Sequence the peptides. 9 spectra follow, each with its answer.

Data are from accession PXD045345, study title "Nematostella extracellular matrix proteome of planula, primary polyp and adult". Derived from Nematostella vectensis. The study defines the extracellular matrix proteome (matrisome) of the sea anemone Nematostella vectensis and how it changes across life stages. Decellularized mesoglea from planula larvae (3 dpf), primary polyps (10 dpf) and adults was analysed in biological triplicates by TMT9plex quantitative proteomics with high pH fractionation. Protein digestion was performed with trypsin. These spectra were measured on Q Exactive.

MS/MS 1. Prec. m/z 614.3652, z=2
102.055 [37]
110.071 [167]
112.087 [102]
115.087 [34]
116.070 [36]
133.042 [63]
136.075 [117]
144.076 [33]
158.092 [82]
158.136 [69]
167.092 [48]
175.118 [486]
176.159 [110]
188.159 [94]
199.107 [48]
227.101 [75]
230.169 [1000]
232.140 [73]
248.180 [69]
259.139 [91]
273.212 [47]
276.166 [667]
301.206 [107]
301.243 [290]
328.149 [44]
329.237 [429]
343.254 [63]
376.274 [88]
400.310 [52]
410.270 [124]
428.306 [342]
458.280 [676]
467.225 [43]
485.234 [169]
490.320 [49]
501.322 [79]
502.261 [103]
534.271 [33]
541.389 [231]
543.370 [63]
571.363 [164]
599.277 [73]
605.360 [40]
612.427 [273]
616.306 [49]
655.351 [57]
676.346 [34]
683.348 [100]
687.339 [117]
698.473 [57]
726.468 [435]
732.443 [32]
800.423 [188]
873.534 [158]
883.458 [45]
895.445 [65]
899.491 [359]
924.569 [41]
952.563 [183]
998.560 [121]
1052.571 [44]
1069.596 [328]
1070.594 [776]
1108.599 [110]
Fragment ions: immonium E at 102.055, immonium R-NH3 at 112.087, y1-NH3 at 158.092, y1 at 175.118, PE-CO internal at 199.107, PE internal at 227.101, tag ion at 230.169, y2-NH3 at 259.139, y2 at 276.166, a1 at 301.243, PET internal at 328.149, b1 at 329.237, a2 at 400.310, b2 at 428.306, y4-NH3 at 485.234, y4 at 502.261, b3 at 541.389, y5-NH3 at 599.277, precursor-H2O 2+ at 605.360, b4 at 612.427, y5 at 616.306, y6 at 687.339, a5 at 698.473, b5 at 726.468, y7 at 800.423, y8 at 899.491, a7 at 924.569, b7 at 952.563
Possible peptides:
1) (tmt)-VVIANPETR (confidence 99%)
Chemical formula: C51[13C]4H95N14[15N]O16; Intensity explained: 58%; From protein: AMP-dependent synthetase/ligase domain-containing protein (NEMVEDRAFT_v1g146217, A7T518); Location: 163-171; Precursor neutral mass: 1226.716 Da

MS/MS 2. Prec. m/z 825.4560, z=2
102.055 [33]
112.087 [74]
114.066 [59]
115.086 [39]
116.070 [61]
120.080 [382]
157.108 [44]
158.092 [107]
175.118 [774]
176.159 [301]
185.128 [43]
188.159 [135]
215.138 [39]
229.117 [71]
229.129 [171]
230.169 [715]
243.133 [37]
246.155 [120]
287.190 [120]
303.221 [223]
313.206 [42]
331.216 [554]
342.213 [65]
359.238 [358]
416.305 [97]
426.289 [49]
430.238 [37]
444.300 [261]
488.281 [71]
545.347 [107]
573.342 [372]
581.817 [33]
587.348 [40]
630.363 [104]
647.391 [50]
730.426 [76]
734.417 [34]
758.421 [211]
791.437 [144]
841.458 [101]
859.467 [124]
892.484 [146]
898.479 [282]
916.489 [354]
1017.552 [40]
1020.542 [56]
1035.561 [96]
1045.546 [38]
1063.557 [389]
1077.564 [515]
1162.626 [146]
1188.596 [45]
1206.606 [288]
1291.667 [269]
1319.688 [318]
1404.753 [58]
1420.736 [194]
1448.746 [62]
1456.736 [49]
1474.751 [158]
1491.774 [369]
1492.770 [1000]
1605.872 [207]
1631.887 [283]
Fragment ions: immonium E at 102.055, immonium R-NH3 at 112.087, immonium F at 120.080, y1-H2O at 157.108, y1-NH3 at 158.092, y1 at 175.118, IA internal at 185.128, LE-CO internal at 215.138, VE internal at 229.117, y2-NH3 at 229.129, tag ion at 230.169, LE internal at 243.133, y2 at 246.155, a1 at 303.221, b1 at 331.216, y3-NH3 at 342.213, y3 at 359.238, a2 at 416.305, b2-H2O at 426.289, b2 at 444.300, y4 at 488.281, a3 at 545.347, b3 at 573.342, y5 at 587.348, b4 at 630.363, a5 at 730.426, y6 at 734.417, b5 at 758.421, y7 at 791.437, b6-H2O at 841.458, b6 at 859.467, y8 at 892.484, b7-H2O at 898.479, b7 at 916.489, y9 at 1020.542, a8 at 1035.561, b8-H2O at 1045.546, b8 at 1063.557, y10 at 1077.564, b9 at 1162.626, y11-H2O at 1188.596, y11 at 1206.606, b10 at 1291.667, y12 at 1319.688, b11 at 1404.753
Possible peptides:
1) (tmt)-TLEGQTGFVEIAR (confidence 99%)
Chemical formula: C70[13C]4H121N18[15N]O23; Intensity explained: 73%; Precursor neutral mass: 1648.897 Da

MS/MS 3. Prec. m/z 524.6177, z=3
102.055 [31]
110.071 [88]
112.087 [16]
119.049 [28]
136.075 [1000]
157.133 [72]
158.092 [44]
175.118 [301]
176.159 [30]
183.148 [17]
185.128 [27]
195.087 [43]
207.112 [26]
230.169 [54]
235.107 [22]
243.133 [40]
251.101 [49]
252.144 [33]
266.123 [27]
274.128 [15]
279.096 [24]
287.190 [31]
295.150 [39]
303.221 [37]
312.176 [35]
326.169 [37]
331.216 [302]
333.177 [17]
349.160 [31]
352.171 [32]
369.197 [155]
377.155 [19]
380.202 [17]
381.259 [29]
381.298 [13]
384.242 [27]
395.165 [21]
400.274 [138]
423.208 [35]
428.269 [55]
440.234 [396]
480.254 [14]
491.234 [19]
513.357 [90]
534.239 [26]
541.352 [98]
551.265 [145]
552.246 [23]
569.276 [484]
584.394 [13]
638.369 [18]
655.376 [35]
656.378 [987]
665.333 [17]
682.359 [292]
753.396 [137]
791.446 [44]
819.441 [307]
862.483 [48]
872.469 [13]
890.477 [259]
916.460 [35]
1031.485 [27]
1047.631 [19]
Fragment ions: immonium E at 102.055, immonium H at 110.071, immonium R-NH3 at 112.087, immonium Y at 136.075, AI-CO internal at 157.133, y1-NH3 at 158.092, y1 at 175.118, AI internal at 185.128, GH internal at 195.087, YA-CO internal at 207.112, tag ion at 230.169, YA internal at 235.107, IE internal at 243.133, DY-CO internal at 251.101, AGH internal at 266.123, DY internal at 279.096, y2-NH3 at 295.150, a1 at 303.221, y2 at 312.176, PID internal at 326.169, b1 at 331.216, y3-NH3 at 352.171, y3 at 369.197, EAGH internal at 395.165, a2 at 400.274, y4-NH3 at 423.208, b2 at 428.269, y4 at 440.234, a3 at 513.357, b3 at 541.352, y5-H2O at 551.265, y5-NH3 at 552.246, y5 at 569.276, b4-H2O at 638.369, b4 at 656.378, y6-NH3 at 665.333, y6 at 682.359, y7 at 753.396, a5 at 791.446, b5 at 819.441, a6 at 862.483, b6-H2O at 872.469, b6 at 890.477, y8 at 916.460, y9 at 1031.485
Possible peptides:
1) (tmt)-TPIDYAIEAGHR (confidence 99%)
Chemical formula: C67[13C]4H111N18[15N]O21; Intensity explained: 93%; From protein: Arf-GAP domain-containing protein (NEMVEDRAFT_v1g241184, A7RWJ1); Location: 200-211; Precursor neutral mass: 1570.831 Da

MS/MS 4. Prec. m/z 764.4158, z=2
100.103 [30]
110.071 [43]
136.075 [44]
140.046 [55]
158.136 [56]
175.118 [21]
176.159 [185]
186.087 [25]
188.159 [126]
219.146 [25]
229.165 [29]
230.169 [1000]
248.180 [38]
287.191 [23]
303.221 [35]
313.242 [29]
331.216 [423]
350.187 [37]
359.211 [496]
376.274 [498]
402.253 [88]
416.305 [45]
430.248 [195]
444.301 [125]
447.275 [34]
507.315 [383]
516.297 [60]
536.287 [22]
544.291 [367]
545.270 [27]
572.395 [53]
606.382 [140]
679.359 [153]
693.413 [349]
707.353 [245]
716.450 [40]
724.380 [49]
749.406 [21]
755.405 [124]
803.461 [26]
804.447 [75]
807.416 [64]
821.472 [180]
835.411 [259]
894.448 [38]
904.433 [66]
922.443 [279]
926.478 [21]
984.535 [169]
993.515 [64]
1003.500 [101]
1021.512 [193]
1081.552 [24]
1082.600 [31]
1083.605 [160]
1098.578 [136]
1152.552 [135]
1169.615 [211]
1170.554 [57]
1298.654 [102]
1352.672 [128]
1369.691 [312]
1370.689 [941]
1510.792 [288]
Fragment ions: immonium Y at 136.075, AN internal at 186.087, tag ion at 230.169, a1 at 331.216, b1 at 359.211, y1 at 376.274, a2 at 402.253, b2 at 430.248, y2 at 507.315, a3 at 516.297, b3 at 544.291, y3 at 606.382, a4 at 679.359, y4 at 693.413, b4 at 707.353, precursor-H2O 2+ at 755.405, y5-H2O at 803.461, y5-NH3 at 804.447, a5 at 807.416, y5 at 821.472, b5 at 835.411, a6 at 894.448, b6-H2O at 904.433, b6 at 922.443, y6 at 984.535, a7 at 993.515, b7-H2O at 1003.500, b7 at 1021.512, y7-NH3 at 1081.552, y7 at 1098.578, b8 at 1152.552, y8 at 1169.615
Possible peptides:
1) (tmt)-EANYQSVMK(tmt) (confidence 99%)
Chemical formula: C61[13C]8H112N14[15N]2O20S; Intensity explained: 67%; From protein: Microtubule-actin cross-linking factor 1 (NEMVEDRAFT_v1g189121, A7SF35); Location: 880-888; Precursor neutral mass: 1526.817 Da

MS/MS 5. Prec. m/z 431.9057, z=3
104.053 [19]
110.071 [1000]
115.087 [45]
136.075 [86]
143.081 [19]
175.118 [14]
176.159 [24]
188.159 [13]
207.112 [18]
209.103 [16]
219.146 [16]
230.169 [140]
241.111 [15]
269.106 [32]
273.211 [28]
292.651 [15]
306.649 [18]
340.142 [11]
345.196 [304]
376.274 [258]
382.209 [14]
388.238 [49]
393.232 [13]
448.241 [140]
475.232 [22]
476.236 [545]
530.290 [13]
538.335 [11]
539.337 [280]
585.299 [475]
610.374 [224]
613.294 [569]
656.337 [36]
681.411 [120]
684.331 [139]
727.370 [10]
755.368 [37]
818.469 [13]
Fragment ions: immonium M at 104.053, immonium H at 110.071, AA-CO internal at 115.087, immonium Y at 136.075, AA internal at 143.081, HA internal at 209.103, tag ion at 230.169, MH-CO internal at 241.111, MH internal at 269.106, MHA internal at 340.142, b1 at 345.196, y1 at 376.274, a2 at 448.241, b2 at 476.236, y2 at 539.337, a3 at 585.299, y3 at 610.374, b3 at 613.294, a4 at 656.337, y4 at 681.411, b4 at 684.331, a5 at 727.370, b5 at 755.368, y5 at 818.469
Possible peptides:
1) (tmt)-DMHAAYK(tmt) (confidence 99%)
Chemical formula: C52[13C]8H94N12[15N]2O15S; Intensity explained: 94%; From protein: U1 small nuclear ribonucleoprotein 70 kDa (NEMVEDRAFT_v1g118365, A7SHB5); Location: 156-162; Precursor neutral mass: 1292.695 Da

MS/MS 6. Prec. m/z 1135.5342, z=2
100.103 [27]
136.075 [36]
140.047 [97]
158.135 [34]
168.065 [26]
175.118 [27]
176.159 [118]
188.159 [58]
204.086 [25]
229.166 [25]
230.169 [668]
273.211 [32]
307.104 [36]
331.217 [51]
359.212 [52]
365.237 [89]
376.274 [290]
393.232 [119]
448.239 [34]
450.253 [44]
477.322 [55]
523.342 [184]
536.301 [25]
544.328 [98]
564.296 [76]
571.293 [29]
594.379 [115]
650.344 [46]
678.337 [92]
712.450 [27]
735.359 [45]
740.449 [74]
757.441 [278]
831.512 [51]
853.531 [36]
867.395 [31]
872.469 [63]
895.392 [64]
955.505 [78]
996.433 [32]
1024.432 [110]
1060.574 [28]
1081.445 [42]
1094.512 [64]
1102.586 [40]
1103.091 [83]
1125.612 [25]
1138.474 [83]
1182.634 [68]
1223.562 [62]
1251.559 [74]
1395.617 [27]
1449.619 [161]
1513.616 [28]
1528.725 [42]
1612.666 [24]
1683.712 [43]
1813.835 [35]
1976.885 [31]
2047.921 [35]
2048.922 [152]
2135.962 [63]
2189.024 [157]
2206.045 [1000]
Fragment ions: immonium Y at 136.075, tag ion at 230.169, a1 at 365.237, y1 at 376.274, b1 at 393.232, b2 at 450.253, y2 at 523.342, a3 at 536.301, b3 at 564.296, y3 at 594.379, a4 at 650.344, b4 at 678.337, b5 at 735.359, y4 at 757.441, a6 at 867.395, y5 at 872.469, b6 at 895.392, y6-CH4SO at 955.505, a7 at 996.433, b7 at 1024.432, b8 at 1081.445, y8-CH4SO at 1125.612, b9 at 1138.474, y9-CH4SO at 1182.634, a10 at 1223.562, b10 at 1251.559, b12-CH4SO at 1449.619, b12 at 1513.616, y12-CH4SO at 1528.725, b14-CH4SO at 1683.712, y15-CH4SO at 1813.835
Possible peptides:
1) (tmt)-YGNNGC(cam)EGGLM(ox)DYAFK(tmt) (confidence 99%)
Chemical formula: C93[13C]8H150N22[15N]2O31S2; Intensity explained: 54%; From protein: Cathepsin L (NEMVEDRAFT_v1g180651, A7RPY5); Location: 168-183; Precursor neutral mass: 2269.054 Da

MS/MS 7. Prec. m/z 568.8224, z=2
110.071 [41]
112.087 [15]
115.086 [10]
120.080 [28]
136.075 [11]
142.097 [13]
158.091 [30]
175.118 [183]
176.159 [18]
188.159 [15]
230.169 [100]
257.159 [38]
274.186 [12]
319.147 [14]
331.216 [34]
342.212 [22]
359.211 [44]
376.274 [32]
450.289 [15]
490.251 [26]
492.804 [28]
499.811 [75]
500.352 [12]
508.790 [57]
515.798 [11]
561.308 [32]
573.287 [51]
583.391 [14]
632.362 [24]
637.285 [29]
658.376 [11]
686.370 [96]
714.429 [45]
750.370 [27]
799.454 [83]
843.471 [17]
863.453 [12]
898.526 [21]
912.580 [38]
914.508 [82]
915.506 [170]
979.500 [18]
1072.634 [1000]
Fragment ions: immonium R-NH3 at 112.087, y1-NH3 at 158.091, y1 at 175.118, tag ion at 230.169, y2-NH3 at 257.159, y2 at 274.186, a1 at 331.216, b1 at 359.211, b2 at 490.251, y4 at 500.352, b3-CH4SO at 573.287, y5-CH4SO at 583.391, b3 at 637.285, b4-CH4SO at 686.370, y6-CH4SO at 714.429, b4 at 750.370, b5-CH4SO at 799.454, b5 at 863.453, b6-CH4SO at 898.526
Possible peptides:
1) (tmt)-EMM(ox)IIVR (confidence 98%)
Chemical formula: C46[13C]4H90N11[15N]O13S2; Intensity explained: 33%; From protein: Uncharacterized protein (NEMVEDRAFT_v1g238064, A7RGF1); Location: 192-198; Precursor neutral mass: 1135.630 Da

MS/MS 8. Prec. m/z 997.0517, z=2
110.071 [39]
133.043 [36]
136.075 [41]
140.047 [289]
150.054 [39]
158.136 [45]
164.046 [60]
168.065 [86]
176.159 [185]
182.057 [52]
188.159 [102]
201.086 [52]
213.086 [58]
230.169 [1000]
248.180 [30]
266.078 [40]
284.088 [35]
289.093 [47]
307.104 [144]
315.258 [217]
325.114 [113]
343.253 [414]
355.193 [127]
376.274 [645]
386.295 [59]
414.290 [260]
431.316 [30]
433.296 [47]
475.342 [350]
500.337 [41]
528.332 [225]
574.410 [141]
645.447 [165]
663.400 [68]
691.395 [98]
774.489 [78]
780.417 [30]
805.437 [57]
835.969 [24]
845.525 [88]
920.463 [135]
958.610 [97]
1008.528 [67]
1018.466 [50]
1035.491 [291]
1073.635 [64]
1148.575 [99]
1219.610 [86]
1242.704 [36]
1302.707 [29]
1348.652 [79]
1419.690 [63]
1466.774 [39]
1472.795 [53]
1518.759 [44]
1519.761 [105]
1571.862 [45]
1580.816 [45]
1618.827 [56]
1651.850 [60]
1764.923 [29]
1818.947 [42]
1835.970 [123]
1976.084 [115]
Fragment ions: immonium Y at 136.075, AE internal at 201.086, tag ion at 230.169, a1 at 315.258, b1 at 343.253, y1 at 376.274, a2 at 386.295, b2 at 414.290, y2 at 475.342, a3 at 500.337, b3 at 528.332, y3 at 574.410, y4 at 645.447, a4 at 663.400, b4 at 691.395, y5 at 774.489, b5 at 805.437, y6 at 845.525, b6 at 920.463, y7 at 958.610, b7-NH3 at 1018.466, b7 at 1035.491, y8 at 1073.635, b8 at 1148.575, b9 at 1219.610, y10 at 1302.707, b10 at 1348.652, b11 at 1419.690, b12 at 1518.759
Possible peptides:
1) (tmt)-LANYNDDLAEAVVK(tmt) (confidence 99%)
Chemical formula: C83[13C]8H147N19[15N]2O28; Intensity explained: 67%; From protein: Sperm-associated antigen 6 (NEMVEDRAFT_v1g184716, A7S260); Location: 68-81; Precursor neutral mass: 1992.089 Da

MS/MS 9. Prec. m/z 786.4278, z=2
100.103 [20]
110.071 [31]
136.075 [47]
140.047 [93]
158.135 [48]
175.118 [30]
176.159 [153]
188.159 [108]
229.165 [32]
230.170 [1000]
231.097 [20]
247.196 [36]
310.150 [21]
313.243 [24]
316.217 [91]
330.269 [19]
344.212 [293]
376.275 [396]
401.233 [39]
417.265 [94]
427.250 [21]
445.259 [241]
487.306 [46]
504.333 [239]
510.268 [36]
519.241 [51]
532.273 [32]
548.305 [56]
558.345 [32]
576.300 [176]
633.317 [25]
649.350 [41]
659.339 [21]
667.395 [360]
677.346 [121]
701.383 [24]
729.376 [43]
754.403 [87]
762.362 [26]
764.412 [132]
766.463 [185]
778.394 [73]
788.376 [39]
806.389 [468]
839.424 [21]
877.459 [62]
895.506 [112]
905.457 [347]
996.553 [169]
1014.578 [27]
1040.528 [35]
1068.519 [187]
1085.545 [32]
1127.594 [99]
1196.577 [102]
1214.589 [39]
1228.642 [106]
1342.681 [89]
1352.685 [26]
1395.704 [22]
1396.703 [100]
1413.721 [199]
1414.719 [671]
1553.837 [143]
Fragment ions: immonium Y at 136.075, tag ion at 230.170, TE internal at 231.097, a1 at 316.217, b1 at 344.212, y1 at 376.275, a2 at 417.265, b2-H2O at 427.250, b2 at 445.259, y2-NH3 at 487.306, y2 at 504.333, a3 at 548.305, b3 at 576.300, a4 at 649.350, b4-H2O at 659.339, y3 at 667.395, b4 at 677.346, y4 at 766.463, a5 at 778.394, b5-H2O at 788.376, b5 at 806.389, a6 at 877.459, y5 at 895.506, b6 at 905.457, y6 at 996.553, a7 at 1040.528, b7 at 1068.519, y7 at 1127.594, b8 at 1196.577, y8 at 1228.642
Possible peptides:
1) (tmt)-NTMTEVYQK(tmt) (confidence 99%)
Chemical formula: C63[13C]8H116N14[15N]2O21S; Intensity explained: 68%; From protein: Rab GDP dissociation inhibitor (NEMVEDRAFT_v1g163393, A7RW44); Location: 169-177; Precursor neutral mass: 1570.841 Da